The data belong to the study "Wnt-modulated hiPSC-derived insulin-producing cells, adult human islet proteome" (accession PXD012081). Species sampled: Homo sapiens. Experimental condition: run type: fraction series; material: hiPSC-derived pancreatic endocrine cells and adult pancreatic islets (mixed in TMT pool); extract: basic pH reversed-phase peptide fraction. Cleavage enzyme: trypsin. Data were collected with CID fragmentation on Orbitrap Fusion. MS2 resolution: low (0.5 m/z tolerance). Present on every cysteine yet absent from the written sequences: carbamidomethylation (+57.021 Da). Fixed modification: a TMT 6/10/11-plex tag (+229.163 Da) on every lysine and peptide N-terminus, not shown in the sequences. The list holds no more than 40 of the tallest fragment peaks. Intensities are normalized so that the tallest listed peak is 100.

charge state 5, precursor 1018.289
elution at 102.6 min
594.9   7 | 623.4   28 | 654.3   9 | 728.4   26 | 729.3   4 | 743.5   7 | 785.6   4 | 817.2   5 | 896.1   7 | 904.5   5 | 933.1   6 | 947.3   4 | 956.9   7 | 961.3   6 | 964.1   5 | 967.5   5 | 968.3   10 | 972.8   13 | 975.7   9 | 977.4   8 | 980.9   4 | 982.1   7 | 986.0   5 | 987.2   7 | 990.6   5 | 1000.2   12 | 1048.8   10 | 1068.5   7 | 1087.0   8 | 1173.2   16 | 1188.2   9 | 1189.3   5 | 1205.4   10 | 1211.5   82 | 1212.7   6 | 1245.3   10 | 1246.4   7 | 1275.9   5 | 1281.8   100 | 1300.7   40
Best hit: QEKPVNGEDKGDSGVDTQNSEGNADEEDPLGPNCYYDK, 0.90
PTMs: only the fixed ones
Explained intensity: 56%
Backbone bonds with an ion: 8 of 37
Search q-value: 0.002
From protein: Protein LSM14 homolog A (LSM14A, Q8ND56)
Neutral mass: 5086.409 Da
Stretches of unproven order: Q1-E21, G22-A24, D25-E27, D28-L30, P32-N33, Y36-K38
Fragment ions: 654.3 is y3; 817.2 is y4; 977.4 is y5; 1188.2 is y7; 1245.3 is y8; 623.4 is y8²⁺; 972.8 is y14²⁺; 968.3 is b21³⁺; 1048.8 is b24³⁺; 1173.2 is b27³⁺; 1281.8 is b30³⁺; 1300.7 is b31³⁺; 728.4 is b9²⁺ or y10²⁺; 1189.3 is y7 iso1; 1246.4 is y8 iso1